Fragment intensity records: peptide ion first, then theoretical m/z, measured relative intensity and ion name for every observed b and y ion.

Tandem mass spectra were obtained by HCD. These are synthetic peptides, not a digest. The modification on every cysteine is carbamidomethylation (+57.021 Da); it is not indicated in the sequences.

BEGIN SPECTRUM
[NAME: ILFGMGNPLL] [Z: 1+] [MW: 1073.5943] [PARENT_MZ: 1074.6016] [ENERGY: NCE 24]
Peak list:
(227.175, 4) b2
(342.239, 40) y3
(431.265, 6) b4
(456.282, 20) y4
(513.303, 7) y5
(562.306, 9) b5
(619.327, 12) b6
(644.344, 13) y6
(701.365, 34) y7
(733.370, 100) b7
(848.433, 47) y8
(943.507, 91) b9
(961.518, 12) y9
END SPECTRUM

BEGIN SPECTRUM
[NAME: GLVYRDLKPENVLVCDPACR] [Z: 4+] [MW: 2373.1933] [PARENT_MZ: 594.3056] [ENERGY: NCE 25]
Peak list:
(171.113, 3) b2
(175.119, 2) y1
(252.123, 37) y4^2
(270.181, 5) b3
(309.637, 8) y5^2
(335.150, 4) y2
(389.652, 17) y6^2
(406.187, 9) y3
(433.245, 1) b4
(439.186, 6) y7^2
(462.258, 3) b12^3
(499.952, 3) b13^3
(503.239, 100) y4
(532.975, 2) b14^3
(589.346, 2) b5
(618.266, 34) y5
(643.349, 29) b11^2
(692.883, 91) b12^2
(704.373, 5) b6
(735.370, 2) y18^3
(749.425, 67) b13^2
(778.297, 54) y6
(798.959, 43) b14^2
(817.457, 16) b7
(877.365, 24) y7
(878.974, 2) b15^2
(936.488, 21) b16^2
(945.552, 9) b8
(990.450, 2) y8
END SPECTRUM

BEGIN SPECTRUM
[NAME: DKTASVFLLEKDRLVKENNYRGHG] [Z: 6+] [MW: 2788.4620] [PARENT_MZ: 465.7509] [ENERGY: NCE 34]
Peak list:
(173.092, 22) b3^2
(213.098, 12) y2
(235.114, 3) y6^3
(244.129, 17) b2
(270.120, 3) y3
(295.146, 2) y5^2
(345.177, 10) b3
(352.167, 4) y6^2
(409.189, 8) y7^2
(416.214, 18) b4
(426.221, 4) y4
(473.710, 7) y8^2
(481.592, 7) y12^3
(503.246, 30) b5
(519.934, 9) y13^3
(537.757, 14) y9^2
(562.633, 41) y14^3
(587.292, 5) y10^2
(589.284, 9) y5
(602.314, 14) b6
(605.647, 79) y15^3
(615.359, 2) b16^3
(643.341, 100) y16^3
(681.036, 25) y17^3
(703.327, 7) y6
(721.884, 5) y12^2
(730.059, 8) y18^3
(749.383, 3) b7
(779.398, 6) y13^2
(817.370, 10) y7
(843.445, 14) y14^2
(907.966, 14) y15^2
(946.413, 5) y8
(964.508, 5) y16^2
(1074.508, 3) y9
END SPECTRUM

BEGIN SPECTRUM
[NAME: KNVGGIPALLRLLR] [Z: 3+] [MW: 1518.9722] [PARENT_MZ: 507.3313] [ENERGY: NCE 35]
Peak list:
(175.119, 12) y1
(243.145, 6) b2
(342.214, 5) b3
(401.287, 1) y3
(476.327, 19) y8^2
(532.869, 3) y9^2
(561.380, 12) y10^2
(569.341, 2) b6
(589.890, 85) y11^2
(639.424, 72) y12^2
(696.446, 100) y13^2
(951.646, 5) y8
END SPECTRUM

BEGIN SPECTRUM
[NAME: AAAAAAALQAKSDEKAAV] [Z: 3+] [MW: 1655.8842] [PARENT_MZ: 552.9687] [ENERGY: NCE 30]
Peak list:
(118.086, 5) y1
(143.081, 100) b2
(189.123, 5) y2
(214.119, 87) b3
(285.156, 56) b4
(356.193, 23) b5
(388.255, 6) y4
(427.230, 6) b6
(517.298, 8) y5
(523.777, 6) y10^2
(580.320, 19) y11^2
(615.838, 36) y12^2
(651.357, 80) y13^2
(686.875, 99) y14^2
(699.373, 11) b15^2
(719.357, 8) y7
(722.394, 73) y15^2
(757.912, 79) y16^2
(793.431, 7) y17^2
(847.452, 9) y8
(918.489, 12) y9
(1046.548, 12) y10
(1159.632, 5) y11
END SPECTRUM

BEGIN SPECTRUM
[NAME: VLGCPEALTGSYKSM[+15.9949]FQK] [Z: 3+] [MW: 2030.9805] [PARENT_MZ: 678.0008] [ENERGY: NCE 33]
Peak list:
(147.113, 17) y1
(213.160, 69) b2
(270.181, 23) b3
(275.171, 6) y2
(422.240, 9) y3
(430.212, 7) b4
(546.263, 2) y9^2
(569.275, 7) y4
(596.787, 7) y10^2
(653.329, 6) y11^2
(656.307, 23) y5
(688.848, 12) y12^2
(727.344, 5) b7
(753.369, 11) y13^2
(784.402, 14) y6
(801.895, 100) y14^2
(879.415, 6) b16^2
(881.911, 3) y15^2
(910.421, 25) y16^2
(947.466, 14) y7
(1034.498, 11) y8
(1091.519, 30) y9
(1192.567, 36) y10
(1305.651, 13) y11
(1376.688, 9) y12
(1602.783, 3) y14
END SPECTRUM